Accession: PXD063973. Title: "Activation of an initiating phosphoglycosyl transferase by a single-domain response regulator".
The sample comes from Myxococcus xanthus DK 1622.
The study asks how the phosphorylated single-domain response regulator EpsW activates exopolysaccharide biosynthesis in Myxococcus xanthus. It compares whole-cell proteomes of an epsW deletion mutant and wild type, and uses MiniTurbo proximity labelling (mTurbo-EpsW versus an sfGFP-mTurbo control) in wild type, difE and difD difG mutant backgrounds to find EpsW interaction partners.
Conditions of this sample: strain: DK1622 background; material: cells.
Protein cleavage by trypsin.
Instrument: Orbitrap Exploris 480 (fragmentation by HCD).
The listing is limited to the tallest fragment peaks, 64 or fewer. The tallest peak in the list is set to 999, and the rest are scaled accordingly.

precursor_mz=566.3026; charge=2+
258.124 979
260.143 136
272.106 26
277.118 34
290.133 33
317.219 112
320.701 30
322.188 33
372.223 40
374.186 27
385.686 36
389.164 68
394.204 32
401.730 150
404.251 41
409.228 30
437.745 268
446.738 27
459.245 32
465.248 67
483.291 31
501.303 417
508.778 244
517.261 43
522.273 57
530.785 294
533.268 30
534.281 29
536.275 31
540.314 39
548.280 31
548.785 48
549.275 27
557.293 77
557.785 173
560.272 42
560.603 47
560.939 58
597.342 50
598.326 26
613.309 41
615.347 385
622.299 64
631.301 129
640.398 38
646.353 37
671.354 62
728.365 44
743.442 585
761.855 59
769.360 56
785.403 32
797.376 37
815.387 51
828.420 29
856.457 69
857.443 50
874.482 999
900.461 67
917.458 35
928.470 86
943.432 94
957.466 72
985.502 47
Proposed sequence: AWMKNPSLGK (almost certain, 99%)
PTMs: none | Molecular formula: C51H82N14O13S | Precursor mass error: -0.0 ppm | Share of listed intensity explained: 72% | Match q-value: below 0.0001 | Protein: Uncharacterized protein (MXAN_2454, Q1D9J9) | Organism: Myxococcus xanthus
Labelled peaks: 317.219 (y3), 404.251 (y4), 501.303 (y5), 615.347 (y6), 743.442 (y7), 372.223 (y7 2+), 874.482 (y8), 437.745 (y8 2+), 530.785 (y9 2+), 258.124 (b2), 389.164 (b3), 517.261 (b4), 631.301 (b5), 815.387 (b7), 928.470 (b8), 985.502 (b9), 483.291 (y5-H2O), 597.342 (y6-H2O), 522.273 (y9-NH3 2+), 797.376 (b7-H2O), 557.293 (prec-H2O 2+), 557.785 (prec-NH3 2+), 260.143 (MK internal), 374.186 (MKN internal)